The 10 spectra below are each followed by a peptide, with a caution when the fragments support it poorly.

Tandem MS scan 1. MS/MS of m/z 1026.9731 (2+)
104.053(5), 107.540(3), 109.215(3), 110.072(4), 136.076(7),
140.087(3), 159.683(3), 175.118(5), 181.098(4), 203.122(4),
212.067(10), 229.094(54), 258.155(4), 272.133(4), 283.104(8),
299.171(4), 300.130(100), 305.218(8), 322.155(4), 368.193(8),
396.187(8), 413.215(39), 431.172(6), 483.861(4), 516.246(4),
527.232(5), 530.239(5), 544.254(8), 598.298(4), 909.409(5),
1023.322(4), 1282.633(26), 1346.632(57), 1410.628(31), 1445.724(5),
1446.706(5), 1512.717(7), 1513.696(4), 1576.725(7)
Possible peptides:
- NNAIMVPM[Oxidation]ASVLTDEEM[Oxidation]R [90%]
Observed mass: 2051.932 Da; Order not shown by the fragments: P7-E16
Peaks accounted for: imm M 104.05, y(1) 175.12, b(2)-NH3 212.07, b(2) 229.09, y(2)-CH4SO 258.16, a(3) 272.13, b(3)-NH3 283.10, int. NAI 299.17, b(3) 300.13, y(2) 322.16, b(4)-NH3 396.19, b(4) 413.22, b(5)-NH3 527.23, b(5) 544.25, y(12)-CH4SO 1346.63, y(12) 1410.63

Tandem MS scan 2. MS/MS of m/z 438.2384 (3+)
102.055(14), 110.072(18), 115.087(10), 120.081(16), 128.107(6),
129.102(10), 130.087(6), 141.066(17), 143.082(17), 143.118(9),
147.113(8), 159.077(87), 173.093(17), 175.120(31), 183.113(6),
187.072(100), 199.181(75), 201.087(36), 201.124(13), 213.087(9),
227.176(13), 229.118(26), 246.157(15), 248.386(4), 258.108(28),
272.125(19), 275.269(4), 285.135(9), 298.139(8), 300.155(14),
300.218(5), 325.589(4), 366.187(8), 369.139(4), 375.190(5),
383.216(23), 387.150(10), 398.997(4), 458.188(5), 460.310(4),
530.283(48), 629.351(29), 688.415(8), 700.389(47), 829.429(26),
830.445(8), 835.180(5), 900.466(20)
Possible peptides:
- ILDAAEAVFHAR [99%]
Observed mass: 1311.693 Da; Order not shown by the fragments: D3-A4
Peaks accounted for: imm E 102.06, imm H 110.07, int. AA-CO 115.09, imm F 120.08, int. AA 143.08, int. DA-CO 159.08, int. AE-CO 173.09, y(1) 175.12, int. DA 187.07, a(2) 199.18, int. AE 201.09, int. LD-CO 201.12, b(2) 227.18, int. LD 229.12, y(2) 246.16, int. DAA 258.11, int. AAE 272.13, int. FH 285.14, int. LDA 300.16, y(3)-NH3 366.19, y(3) 383.22, int. DAAE 387.15, y(4) 530.28, y(5) 629.35, y(6) 700.39, y(7) 829.43, y(8) 900.47

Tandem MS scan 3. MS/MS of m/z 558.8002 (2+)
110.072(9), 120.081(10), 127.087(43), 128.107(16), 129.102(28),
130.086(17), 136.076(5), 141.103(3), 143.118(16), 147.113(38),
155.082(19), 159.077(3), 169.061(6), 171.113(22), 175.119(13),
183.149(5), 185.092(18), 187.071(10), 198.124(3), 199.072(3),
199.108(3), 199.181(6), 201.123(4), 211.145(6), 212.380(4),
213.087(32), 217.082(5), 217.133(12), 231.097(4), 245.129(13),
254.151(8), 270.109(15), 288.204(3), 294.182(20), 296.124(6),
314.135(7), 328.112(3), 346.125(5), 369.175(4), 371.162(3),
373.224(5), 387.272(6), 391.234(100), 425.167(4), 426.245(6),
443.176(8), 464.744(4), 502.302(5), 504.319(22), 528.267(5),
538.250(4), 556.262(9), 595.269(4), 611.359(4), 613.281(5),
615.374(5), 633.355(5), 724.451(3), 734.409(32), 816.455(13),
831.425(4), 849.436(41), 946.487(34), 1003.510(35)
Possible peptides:
- IGPDTELPFK [99%]
Observed mass: 1115.586 Da; Order not shown by the fragments: none
Peaks accounted for: imm F 120.08, int. GP-CO 127.09, y(1)-H2O 129.10, y(1)-NH3 130.09, a(2) 143.12, y(1) 147.11, int. GP 155.08, b(2) 171.11, int. LP-CO 183.15, int. PD-CO 185.09, int. DT-H2O 199.07, int. LP 211.15, int. PD 213.09, int. DT 217.08, int. PF-CO 217.13, int. TE 231.10, int. PF 245.13, int. GPD 270.11, y(2) 294.18, int. PDT-H2O 296.12, int. PDT 314.14, int. DTE-H2O 328.11, int. DTE 346.13, y(3)-H2O 373.22, y(3) 391.23, int. PDTE 443.18, y(8)-H2O^2+ 464.74, y(4) 504.32, int. PDTEL 556.26, b(6)-H2O 595.27, b(6) 613.28, y(5) 633.36, y(6) 734.41, y(7)-H2O 831.43, y(7) 849.44, y(8) 946.49, y(9) 1003.51

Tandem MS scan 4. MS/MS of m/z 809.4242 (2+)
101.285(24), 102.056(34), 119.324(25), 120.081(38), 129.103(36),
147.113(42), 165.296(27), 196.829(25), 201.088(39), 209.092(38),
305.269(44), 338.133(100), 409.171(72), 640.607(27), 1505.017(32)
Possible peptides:
- [Gln->pyro-Glu]-QPEALGLGHAVLC[Carbamidomethyl]AAK [90%]
Observed mass: 1616.834 Da; Order not shown by the fragments: Q1-P2, L5-A15
Peaks accounted for: imm E 102.06, y(1)-H2O 129.10, y(1) 147.11, int. EA 201.09, b(2) 209.09, b(3) 338.13, b(4) 409.17

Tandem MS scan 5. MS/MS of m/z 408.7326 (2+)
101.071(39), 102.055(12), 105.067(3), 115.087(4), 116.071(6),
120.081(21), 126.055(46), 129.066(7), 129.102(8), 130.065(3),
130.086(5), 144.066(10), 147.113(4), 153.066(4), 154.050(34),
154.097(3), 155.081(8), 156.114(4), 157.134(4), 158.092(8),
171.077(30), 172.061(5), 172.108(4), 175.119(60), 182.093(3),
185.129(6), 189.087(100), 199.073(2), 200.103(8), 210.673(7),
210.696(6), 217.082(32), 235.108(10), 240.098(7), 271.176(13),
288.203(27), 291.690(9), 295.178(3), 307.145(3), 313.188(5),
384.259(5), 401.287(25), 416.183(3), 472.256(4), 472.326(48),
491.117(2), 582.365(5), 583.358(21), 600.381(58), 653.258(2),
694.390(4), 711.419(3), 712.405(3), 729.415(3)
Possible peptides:
- SEQALLR [99%]
Observed mass: 815.451 Da; Order not shown by the fragments: S1-E2
Peaks accounted for: imm Q 101.07, imm E 102.06, int. AL-CO 157.13, y(1)-NH3 158.09, int. QA-CO 172.11, y(1) 175.12, int. AL 185.13, a(2) 189.09, b(2)-H2O 199.07, int. QA 200.10, b(2) 217.08, y(2)-NH3 271.18, y(2) 288.20, int. QAL 313.19, y(3)-NH3 384.26, y(3) 401.29, b(4) 416.18, y(4) 472.33, y(5)-NH3 583.36, y(5) 600.38, y(6)-H2O 711.42, y(6)-NH3 712.41

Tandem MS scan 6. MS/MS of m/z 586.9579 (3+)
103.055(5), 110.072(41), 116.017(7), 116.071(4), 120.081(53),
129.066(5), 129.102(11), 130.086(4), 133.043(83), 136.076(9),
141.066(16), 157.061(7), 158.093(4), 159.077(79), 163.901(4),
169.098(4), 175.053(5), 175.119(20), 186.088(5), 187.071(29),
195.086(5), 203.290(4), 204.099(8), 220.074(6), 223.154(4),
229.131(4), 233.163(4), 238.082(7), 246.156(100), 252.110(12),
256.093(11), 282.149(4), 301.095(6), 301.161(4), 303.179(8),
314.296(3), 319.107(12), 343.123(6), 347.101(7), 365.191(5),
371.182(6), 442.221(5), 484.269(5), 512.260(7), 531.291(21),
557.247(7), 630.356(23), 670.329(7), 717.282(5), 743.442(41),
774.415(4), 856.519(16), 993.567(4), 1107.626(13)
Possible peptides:
- DAC[Carbamidomethyl]SAFGGHIIVGLDAR [99%]
Observed mass: 1757.852 Da; Order not shown by the fragments: D1-A2, S4-F6, G7-H9, G13-D15
Peaks accounted for: imm H 110.07, imm F 120.08, imm C(cam) 133.04, y(1)-NH3 158.09, a(2) 159.08, y(1) 175.12, b(2) 187.07, int. GH 195.09, y(2)-NH3 229.13, y(2) 246.16, int. GGH 252.11, a(3) 319.11, b(3) 347.10, int. GGHI 365.19, y(5) 531.29, y(6) 630.36, y(7) 743.44, y(8) 856.52, y(11) 1107.63

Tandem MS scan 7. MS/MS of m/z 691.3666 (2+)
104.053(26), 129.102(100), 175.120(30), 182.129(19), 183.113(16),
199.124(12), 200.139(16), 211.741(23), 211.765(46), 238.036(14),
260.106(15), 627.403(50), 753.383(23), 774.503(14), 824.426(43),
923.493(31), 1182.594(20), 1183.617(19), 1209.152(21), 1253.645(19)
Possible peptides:
- KAMQVAYTATAAR [99%]
Observed mass: 1380.719 Da; Order not shown by the fragments: M3-Q4, Y7-A12
Peaks accounted for: imm M 104.05, y(1) 175.12, b(2)-H2O 182.13, b(2)-NH3 183.11, b(2) 200.14, int. MQ 260.11, y(7) 753.38, y(8) 824.43, y(9) 923.49, y(11) 1182.59, y(12) 1253.65

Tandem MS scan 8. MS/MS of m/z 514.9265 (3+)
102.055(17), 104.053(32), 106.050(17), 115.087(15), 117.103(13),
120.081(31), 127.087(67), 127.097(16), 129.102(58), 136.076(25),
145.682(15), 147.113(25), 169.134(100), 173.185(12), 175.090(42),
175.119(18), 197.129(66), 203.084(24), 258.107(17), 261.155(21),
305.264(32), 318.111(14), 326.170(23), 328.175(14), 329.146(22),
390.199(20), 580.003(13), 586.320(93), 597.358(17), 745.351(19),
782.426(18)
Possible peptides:
- AMMADAAVPVPVEGGK [90%]
Observed mass: 1541.758 Da; Order not shown by the fragments: A1-M2, M3-V10, P11-V12
Peaks accounted for: imm E 102.06, imm M 104.05, y(1)-H2O 129.10, y(1) 147.11, a(2) 175.09, b(2) 203.08, int. ADA 258.11, y(3) 261.16, int. MAD 318.11, int. PVE 326.17, int. ADAA 329.15, y(4) 390.20, y(6) 586.32

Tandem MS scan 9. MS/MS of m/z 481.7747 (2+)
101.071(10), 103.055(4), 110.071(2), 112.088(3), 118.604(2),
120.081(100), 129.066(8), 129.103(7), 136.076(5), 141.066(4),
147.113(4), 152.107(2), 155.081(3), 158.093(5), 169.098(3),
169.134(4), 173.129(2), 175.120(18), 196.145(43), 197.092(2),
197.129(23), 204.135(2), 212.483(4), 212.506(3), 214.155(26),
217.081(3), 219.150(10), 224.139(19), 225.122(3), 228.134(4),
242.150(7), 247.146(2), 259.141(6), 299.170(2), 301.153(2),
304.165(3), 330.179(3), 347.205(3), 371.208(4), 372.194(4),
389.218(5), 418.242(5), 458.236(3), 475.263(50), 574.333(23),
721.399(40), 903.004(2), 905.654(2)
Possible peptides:
- QLFVGAATR [99%]
Observed mass: 961.535 Da; Order not shown by the fragments: Q1-L2, A7-T8
Peaks accounted for: a(1) 101.07, imm R-NH3 112.09, imm F 120.08, int. GA 129.07, y(1)-NH3 158.09, y(1) 175.12, a(2) 214.16, int. FV-CO 219.15, b(2)-H2O 224.14, b(2)-NH3 225.12, int. VGA 228.13, b(2) 242.15, int. FV 247.15, y(2)-NH3 259.14, int. VGAA 299.17, int. GAAT 301.15, int. FVG 304.17, y(3)-NH3 330.18, y(3) 347.21, b(3)-H2O 371.21, b(3)-NH3 372.19, b(3) 389.22, y(4) 418.24, y(5)-NH3 458.24, y(5) 475.26, y(6) 574.33, y(7) 721.40

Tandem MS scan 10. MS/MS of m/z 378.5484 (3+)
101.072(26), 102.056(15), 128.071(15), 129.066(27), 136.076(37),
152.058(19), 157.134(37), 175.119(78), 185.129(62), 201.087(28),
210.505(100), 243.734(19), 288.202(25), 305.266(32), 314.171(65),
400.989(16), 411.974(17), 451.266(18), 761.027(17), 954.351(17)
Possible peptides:
- LAEIAGQYLR [50%]
- IAEIAGQYLR [50%]
Mass alone cannot separate the I and L versions.
Observed mass: 1132.623 Da
Peaks accounted for (top candidate): imm Q 101.07, imm E 102.06, int. AG 129.07, imm Y 136.08, a(2) 157.13, y(1) 175.12, b(2) 185.13, int. AE 201.09, y(2) 288.20, b(3) 314.17, y(3) 451.27

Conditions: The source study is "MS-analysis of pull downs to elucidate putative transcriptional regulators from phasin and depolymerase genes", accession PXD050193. The sample comes from Cupriavidus necator H16. Promoter pull-down assays with crude protein extracts of a Ralstonia eutropha (Cupriavidus necator) H16-derived PHA copolymer-producing strain were used to find putative transcriptional regulators of the phasin gene phaP1 and the depolymerase genes phaZ3 and phaZ5. Extracts came from the growth phase (24 h, basal PHA) and the PHA-accumulation phase (72 h) on canola oil. enzyme=trypsin. Instrument for these spectra: Q Exactive HF. Charge deconvolution was applied to those fragments whose charge was readable.